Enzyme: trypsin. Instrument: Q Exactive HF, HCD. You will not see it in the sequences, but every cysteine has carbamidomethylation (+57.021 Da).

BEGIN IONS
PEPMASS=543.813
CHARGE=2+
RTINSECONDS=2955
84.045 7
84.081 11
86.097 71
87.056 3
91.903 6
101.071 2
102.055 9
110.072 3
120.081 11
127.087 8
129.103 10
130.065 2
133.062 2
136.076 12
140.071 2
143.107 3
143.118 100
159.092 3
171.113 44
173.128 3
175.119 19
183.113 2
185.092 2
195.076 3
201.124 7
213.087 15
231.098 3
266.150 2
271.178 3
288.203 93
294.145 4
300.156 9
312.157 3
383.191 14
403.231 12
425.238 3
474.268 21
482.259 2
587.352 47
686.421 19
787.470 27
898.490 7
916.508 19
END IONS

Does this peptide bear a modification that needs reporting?
The answer is no.

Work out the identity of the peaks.
- 175.119: y1
- 288.203: y2
- 403.231: y3
- 474.268: y4
- 587.352: y5
- 686.421: y6
- 787.470: y7
- 916.508: y8
- 171.113: b2
- 300.156: b3
- 271.178: y2-NH3
- 383.191: b4-H2O
- 482.259: b5-H2O
- 143.118: a2
- 173.128: int. TV-CO
- 183.113: int. TV-H2O
- 201.124: int. TV
- 213.087: int. ET-H2O
- 231.098: int. ET
- 84.045: immonium E-H2O
- 86.097: immonium L/I
- 102.055: immonium E

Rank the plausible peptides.
GIETVLADLR
Conf.: 0.99

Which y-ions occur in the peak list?
y1, y2, y3, y4, y5, y6, y7 and y8.

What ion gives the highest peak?
Peak m/z 143.118 -> a2: the first 2 residues (GI), charge 1+, minus CO.

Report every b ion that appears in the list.
b2 and b3.